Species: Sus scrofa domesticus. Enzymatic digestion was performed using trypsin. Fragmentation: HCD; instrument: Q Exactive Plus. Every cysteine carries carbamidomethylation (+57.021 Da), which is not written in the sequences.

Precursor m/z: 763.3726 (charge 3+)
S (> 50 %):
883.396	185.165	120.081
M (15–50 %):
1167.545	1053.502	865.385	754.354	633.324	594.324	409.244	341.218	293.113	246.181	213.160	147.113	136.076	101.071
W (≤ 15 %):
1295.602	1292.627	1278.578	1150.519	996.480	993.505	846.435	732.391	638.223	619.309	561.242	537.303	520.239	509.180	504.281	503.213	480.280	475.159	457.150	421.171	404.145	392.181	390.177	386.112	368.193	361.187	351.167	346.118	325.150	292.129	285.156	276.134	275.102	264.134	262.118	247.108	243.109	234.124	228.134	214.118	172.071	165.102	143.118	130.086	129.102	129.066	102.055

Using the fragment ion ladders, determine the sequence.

The precursor, m/z 763.3726 with charge state 3+, has neutral mass 2287.096 Da.

y series, reading in from the C-terminus, initial value water plus a proton (19.018):
y1 147.113: +128.095 = K
y2 246.181: +99.068 = V
y3 409.244: +163.063 = Y
y4 480.280: +71.036 = A
y5 537.303: +57.023 = G
y6 594.324: +57.021 = G
y7 754.354: +160.030 = C(+57.02)
y8 883.396: +129.042 = E
y9 996.480: +113.084 = L/I
y10 1053.502: +57.022 = G
y11 1167.545: +114.043 = N
y12 1295.602: +128.057 = Q
Taking the last y ion from MH+ leaves 992.50 = a gap of unknown composition

Reading the b ions from the N-terminus, with a proton (1.007) as the start:
b2 213.160: +212.153 = a gap (could be L/I + V, in either order)
b3 341.218: +128.058 = Q
b4 504.281: +163.063 = Y
b5 633.324: +129.043 = E
b6 732.391: +99.067 = V
b7 846.435: +114.044 = N
b8 993.505: +147.070 = F
b ion 1292.627: +299.122 = a gap of unknown composition

So far the sequence reads [gap 212.153]QYEVNFQNGLECGGAYVK, with masses in place of the unread parts. Read L as L or I.

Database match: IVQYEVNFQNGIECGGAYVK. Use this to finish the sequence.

Gap 212.153 -> IV (212.152)
The peptide's calculated mass is 2287.094 Da.

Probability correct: 0.99
Fragment matches: 883.396 (y_8) | 120.081 (imm(F)) | 185.165 (a_2) | 754.354 (y_7) | 341.218 (b_3) | 213.160 (b_2) | 594.324 (y_6) | 1167.545 (y_11) | 1053.502 (y_10) | 101.071 (imm(Q)) | 147.113 (y_1) | 865.385 (y_8-H2O) | 633.324 (b_5) | 409.244 (y_3) | 136.076 (imm(Y)) | 293.113 (internal YE) | 246.181 (y_2) | 732.391 (b_6) | 421.171 (internal QYE) | 996.480 (y_9) | 520.239 (internal VQYE) | 846.435 (b_7) | 292.129 (internal QY) | 228.134 (internal VQ) | 276.134 (internal FQ) | 537.303 (y_5) | 130.086 (y_1-NH3) | 1150.519 (y_11-NH3) | 1278.578 (y_12-NH3) | 993.505 (b_8) | 234.124 (internal NF-CO) | 285.156 (internal NGI) | 504.281 (b_4) | 390.177 (internal NFQ) | 129.102 (y_1-H2O) | 172.071 (internal NG) | 262.118 (internal NF) | 1292.627 (b_11) | 214.118 (internal VN) | 392.181 (internal YEV) | 264.134 (internal QY-CO) | 480.280 (y_4) | 102.055 (imm(E)) | 129.066 (internal GA) | 275.102 (internal YE-H2O) | 346.118 (internal CGGA) | 243.109 (internal QN) | 361.187 (internal VNF) | 1295.602 (y_12)